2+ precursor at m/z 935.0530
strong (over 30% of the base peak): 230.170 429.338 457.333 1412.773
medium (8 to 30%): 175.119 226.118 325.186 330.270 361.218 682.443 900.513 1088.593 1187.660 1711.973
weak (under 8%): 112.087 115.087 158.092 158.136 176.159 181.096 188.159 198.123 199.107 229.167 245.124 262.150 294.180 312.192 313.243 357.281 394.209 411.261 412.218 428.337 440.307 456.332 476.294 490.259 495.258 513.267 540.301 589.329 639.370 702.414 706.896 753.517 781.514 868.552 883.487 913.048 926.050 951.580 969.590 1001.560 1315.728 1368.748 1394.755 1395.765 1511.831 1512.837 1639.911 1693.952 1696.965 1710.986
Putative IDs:
1) (+229.16)-KVPQVSTPTLVEVSR, probability 0.90
2) K(+229.16)VPQVSTPTLVEVSR, probability 0.10
Too few site-determining ions to place the modification firmly.
Modifications: a TMT 6/10/11-plex tag on the N-terminus; Explained intensity: 88%; Residues whose order the peaks leave open: P8-T9
Fragment assignments (best match): 457.333 is b2, 230.170 is intact tag, 1412.773 is y13, 429.338 is a2, 226.118 is int PQ, 1088.593 is y10, 175.119 is y1, 900.513 is y8, 330.270 is a1, 361.218 is y3, 1187.660 is y11, 682.443 is b4, 325.186 is int VPQ, 969.590 is b7, 781.514 is b5, 926.050 is p-H2O^2, 1001.560 is y9, 262.150 is y2, 540.301 is int PTLVE, 1395.765 is y13-H2O 13C, 181.096 is int TP-H2O, 490.259 is y4, 312.192 is int PTL, 245.124 is y2-NH3, 411.261 is int PTLV, 294.180 is int PTL-H2O, 199.107 is int TP, 589.329 is y5, 868.552 is b6, 1315.728 is y12, 198.123 is int PQ-CO, 706.896 is y13^2, 112.087 is imm. R-NH3, 440.307 is b2-NH3, 1394.755 is y13-H2O, 412.218 is int PQVS, 883.487 is y8-NH3, 639.370 is int PTLVEV, 513.267 is int PQVST, 702.414 is y6, 753.517 is a5, 476.294 is b7-H2O^2, 1512.837 is y14 13C, 158.092 is y1-NH3, 1511.831 is y14, 951.580 is b7-H2O

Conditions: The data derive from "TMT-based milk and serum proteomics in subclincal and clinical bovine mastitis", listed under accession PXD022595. The specimen is from Bos taurus. Sample details: material: serum. Proteins were subjected to digestion with trypsin. Measurements were performed with Q Exactive as the instrument.